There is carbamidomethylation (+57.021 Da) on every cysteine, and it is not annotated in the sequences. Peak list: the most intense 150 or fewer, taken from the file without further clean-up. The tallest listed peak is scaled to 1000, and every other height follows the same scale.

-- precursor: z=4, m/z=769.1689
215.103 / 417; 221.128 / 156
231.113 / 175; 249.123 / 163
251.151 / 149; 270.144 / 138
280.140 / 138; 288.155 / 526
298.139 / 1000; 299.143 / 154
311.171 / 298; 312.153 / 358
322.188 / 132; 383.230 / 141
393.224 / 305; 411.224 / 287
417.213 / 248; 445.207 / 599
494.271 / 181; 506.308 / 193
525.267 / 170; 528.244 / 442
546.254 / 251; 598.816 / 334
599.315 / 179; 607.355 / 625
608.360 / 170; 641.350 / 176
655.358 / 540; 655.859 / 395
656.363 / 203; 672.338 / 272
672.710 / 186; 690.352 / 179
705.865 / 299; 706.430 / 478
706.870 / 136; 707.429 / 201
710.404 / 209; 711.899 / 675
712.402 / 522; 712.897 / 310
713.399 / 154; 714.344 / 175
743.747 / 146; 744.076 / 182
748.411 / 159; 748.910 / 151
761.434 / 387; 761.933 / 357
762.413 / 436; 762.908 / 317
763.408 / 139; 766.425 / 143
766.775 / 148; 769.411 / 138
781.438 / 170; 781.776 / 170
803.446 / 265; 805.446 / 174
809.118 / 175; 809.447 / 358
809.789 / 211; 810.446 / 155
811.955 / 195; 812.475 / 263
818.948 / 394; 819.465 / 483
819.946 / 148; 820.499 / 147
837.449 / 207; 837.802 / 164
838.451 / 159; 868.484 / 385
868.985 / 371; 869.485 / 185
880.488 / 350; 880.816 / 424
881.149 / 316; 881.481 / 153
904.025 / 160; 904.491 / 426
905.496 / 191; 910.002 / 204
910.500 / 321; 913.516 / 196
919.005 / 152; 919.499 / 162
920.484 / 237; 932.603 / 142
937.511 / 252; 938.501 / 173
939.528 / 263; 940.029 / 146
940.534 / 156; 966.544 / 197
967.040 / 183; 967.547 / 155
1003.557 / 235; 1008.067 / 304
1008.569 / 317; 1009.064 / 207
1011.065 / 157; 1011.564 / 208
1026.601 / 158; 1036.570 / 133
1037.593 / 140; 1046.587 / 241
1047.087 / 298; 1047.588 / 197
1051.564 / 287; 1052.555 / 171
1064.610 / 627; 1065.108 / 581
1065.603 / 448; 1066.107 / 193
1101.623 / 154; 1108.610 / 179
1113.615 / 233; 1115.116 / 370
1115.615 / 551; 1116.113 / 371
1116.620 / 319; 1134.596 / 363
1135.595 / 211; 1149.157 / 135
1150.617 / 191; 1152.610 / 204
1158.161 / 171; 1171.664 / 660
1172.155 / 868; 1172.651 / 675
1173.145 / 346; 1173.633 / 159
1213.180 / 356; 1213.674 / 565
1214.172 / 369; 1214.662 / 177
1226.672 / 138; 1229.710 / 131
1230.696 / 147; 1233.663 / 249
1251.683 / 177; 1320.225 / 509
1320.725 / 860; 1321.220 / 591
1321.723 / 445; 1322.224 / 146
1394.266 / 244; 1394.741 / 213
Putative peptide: VDPVNFKLLSHCLLVTLAAHLPAEFTPA, high, 99%
Mass error: -0.2 ppm
Share of listed intensity explained: 43%
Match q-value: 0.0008
Protein's organism: Homo sapiens
Specificity: one end was not made by the enzyme
Order taken from the database: V1-D2, K7-L8, S10-C12, L17-A18, P22-E24, T26-A28
Peaks accounted for: y3 288.155, b2 215.103, b3 312.153, b4 411.224, b5 525.267, b6 672.338, b8 913.516, b9 1026.601, b12++ 705.865, b13++ 762.413, b14++ 818.948, b15++ 868.484, b16++ 919.005, b18++ 1011.065, b19++ 1046.587, b20++ 1115.116, b20+++ 743.747, b21++ 1171.664, b21+++ 781.438, b24++ 1320.225, b24+++ 880.488, y3-H2O 270.144, y4-H2O 417.213, y5-H2O 546.254, y7-H2O 714.344, b11-NH3 1233.663, b16-H2O++ 910.002, b16-NH3++ 910.500, b17-H2O++ 966.544, b19-H2O++ 1037.593, a4 383.230, int. AAH 280.140, int. PAE 298.139, int. PVN 311.171, int. AHL 322.188, int. LAAH 393.224, int. PAEF 445.207, int. PAE isotope 299.143, b20+++ isotope 744.076, b13++ isotope 762.908, b13++ 2nd isotope 763.408, b21+++ isotope 781.776, b15++ isotope 868.985, b15++ 2nd isotope 869.485, b24+++ isotope 880.816, b24+++ 2nd isotope 881.149, b24+++ 3rd isotope 881.481, b16++ isotope 919.499, b17-H2O++ isotope 967.040, b17-H2O++ 2nd isotope 967.547, b18++ isotope 1011.564, b19++ isotope 1047.087, b19++ 2nd isotope 1047.588, b20++ isotope 1115.615, b20++ 2nd isotope 1116.113, b20++ 3rd isotope 1116.620, b24++ isotope 1320.725, b24++ 2nd isotope 1321.220, b24++ 3rd isotope 1321.723

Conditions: The specimen is from Homo sapiens. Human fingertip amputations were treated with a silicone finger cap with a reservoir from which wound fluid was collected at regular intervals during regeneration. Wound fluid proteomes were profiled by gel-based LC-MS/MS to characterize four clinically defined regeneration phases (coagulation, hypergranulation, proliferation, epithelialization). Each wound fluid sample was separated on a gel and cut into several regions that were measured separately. Conditions of this sample: material: wound fluid; clinical group: fingertip amputation wound; treatment: silicone finger cap. The protease used was trypsin. Instrument: Q Exactive HF.